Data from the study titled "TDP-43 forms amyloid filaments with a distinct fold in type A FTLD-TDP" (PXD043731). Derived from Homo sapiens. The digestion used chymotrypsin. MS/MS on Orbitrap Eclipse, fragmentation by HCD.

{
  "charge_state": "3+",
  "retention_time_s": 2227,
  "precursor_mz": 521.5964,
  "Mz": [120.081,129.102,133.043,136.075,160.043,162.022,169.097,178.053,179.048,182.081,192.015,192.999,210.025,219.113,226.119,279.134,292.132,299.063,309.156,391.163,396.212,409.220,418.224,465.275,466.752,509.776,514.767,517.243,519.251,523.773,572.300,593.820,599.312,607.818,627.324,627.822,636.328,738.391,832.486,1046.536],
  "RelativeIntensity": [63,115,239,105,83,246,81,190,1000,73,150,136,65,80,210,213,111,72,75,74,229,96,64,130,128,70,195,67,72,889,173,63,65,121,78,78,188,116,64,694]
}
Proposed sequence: HTIRETPPNPAGLC[Carbamidomethyl] (confidence 99%)
Mods: carbamidomethylation on C14
Formula: C66H107N21O21S
Monoisotopic mass: 1561.7671 Da
Protein's organism: Homo sapiens
Neutral mass: 1561.767 Da
Peptide ends: one end was not made by the enzyme
Annotated peaks: imm. C(cam) at 133.043, internal PA at 169.097, y1 at 179.048, internal PAG at 226.119, y2 at 292.132, internal PPN at 309.156, b7-H2O²⁺ at 409.220, b7²⁺ at 418.224, b8²⁺ at 466.752, b9-H2O²⁺ at 514.767, y5 at 517.243, b9²⁺ at 523.773, b10²⁺ at 572.300, b11²⁺ at 607.818, b12-H2O²⁺ at 627.324, b12-NH3²⁺ at 627.822, b12²⁺ at 636.328, b6 at 738.391, b9 at 1046.536